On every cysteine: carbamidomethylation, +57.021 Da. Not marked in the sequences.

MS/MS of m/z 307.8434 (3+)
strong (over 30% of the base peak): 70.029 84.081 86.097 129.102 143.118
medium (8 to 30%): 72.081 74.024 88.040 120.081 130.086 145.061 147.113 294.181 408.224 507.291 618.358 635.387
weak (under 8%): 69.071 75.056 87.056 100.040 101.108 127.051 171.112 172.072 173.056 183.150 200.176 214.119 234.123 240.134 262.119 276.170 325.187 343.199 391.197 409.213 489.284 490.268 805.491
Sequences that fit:
  KDIRDFK - fairly confident, 95%
Cleavages seen: 3 of 6
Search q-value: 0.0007
Measured neutral mass: 920.508 Da
Residues the ladder does not order: K1-R4
Fragment ions:
mz,ion
129.102,y1-H2O
84.081,immonium K-NH3
86.097,immonium L/I
294.181,y2
147.113,y1
120.081,immonium F
130.086,y1-NH3
88.040,immonium D
391.197,y3-H2O
276.170,y2-H2O
101.108,a1
409.213,y3

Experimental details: Species of origin: Verticillium dahliae JR2. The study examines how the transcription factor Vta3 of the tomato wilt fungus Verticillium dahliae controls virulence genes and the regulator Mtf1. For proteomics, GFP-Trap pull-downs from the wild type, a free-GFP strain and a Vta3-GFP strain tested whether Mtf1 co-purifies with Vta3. Mycelium grown 5 days in potato dextrose medium; protein extraction, GFP-Trap agarose pull-down, chloroform-methanol extraction, trypsin digest with RapiGest, StageTip cleanup; nanoLC-MS/MS on Q Exactive HF (HCD), MaxQuant/Perseus label-free analysis. Experimental condition: strain: JR2; material: mycelium; medium: potato dextrose medium; time: 5 days growth; extract: GFP-Trap pull-down eluate. The enzyme used for digestion was trypsin. Measured on Q Exactive HF. Note that fragments of known charge are reported as if singly charged.